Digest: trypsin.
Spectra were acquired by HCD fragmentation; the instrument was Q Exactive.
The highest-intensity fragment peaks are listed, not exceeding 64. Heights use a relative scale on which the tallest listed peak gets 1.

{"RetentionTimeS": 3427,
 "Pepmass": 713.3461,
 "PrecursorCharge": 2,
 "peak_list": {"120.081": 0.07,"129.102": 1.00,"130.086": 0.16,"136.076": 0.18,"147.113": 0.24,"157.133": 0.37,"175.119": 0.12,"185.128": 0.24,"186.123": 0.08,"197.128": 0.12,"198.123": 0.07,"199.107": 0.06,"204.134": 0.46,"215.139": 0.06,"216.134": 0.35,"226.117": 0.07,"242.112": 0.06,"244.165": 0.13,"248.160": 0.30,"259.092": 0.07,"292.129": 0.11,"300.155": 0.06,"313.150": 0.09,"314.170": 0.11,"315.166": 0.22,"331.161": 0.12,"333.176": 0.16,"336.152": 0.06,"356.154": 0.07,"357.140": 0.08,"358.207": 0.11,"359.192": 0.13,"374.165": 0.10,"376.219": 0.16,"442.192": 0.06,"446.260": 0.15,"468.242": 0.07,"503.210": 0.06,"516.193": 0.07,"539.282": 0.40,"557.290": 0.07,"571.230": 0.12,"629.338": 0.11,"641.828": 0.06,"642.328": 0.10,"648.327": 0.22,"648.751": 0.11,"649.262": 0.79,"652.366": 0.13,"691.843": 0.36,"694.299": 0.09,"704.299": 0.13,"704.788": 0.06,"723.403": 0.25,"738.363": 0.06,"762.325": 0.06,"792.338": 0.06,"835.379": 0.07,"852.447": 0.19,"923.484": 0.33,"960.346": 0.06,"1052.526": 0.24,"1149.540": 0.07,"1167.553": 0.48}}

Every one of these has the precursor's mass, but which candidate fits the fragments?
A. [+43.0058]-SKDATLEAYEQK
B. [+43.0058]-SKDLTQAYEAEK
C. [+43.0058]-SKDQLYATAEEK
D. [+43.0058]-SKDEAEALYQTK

Choose D, [+43.0058]-SKDEAEALYQTK. Match counts for b and y ions: 5 for A, 5 for B, 5 for C and 13 for D.

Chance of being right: 0.85
Peak annotations: y1-18 at 129.102, y1-17 at 130.086, imm Y at 136.076, y1 at 147.113, b2-17 at 242.112, y2 at 248.160, int(EAL) at 314.170, b3-18 at 356.154, b3-17 at 357.140, y3-18 at 358.207, y3-17 at 359.192, b3 at 374.165, y3 at 376.219, b4 at 503.210, y4 at 539.282, y11^2+ at 648.327, y5 at 652.366, y6 at 723.403, y7 at 852.447, y8 at 923.484, y9 at 1052.526, y10-18 at 1149.540, y10 at 1167.553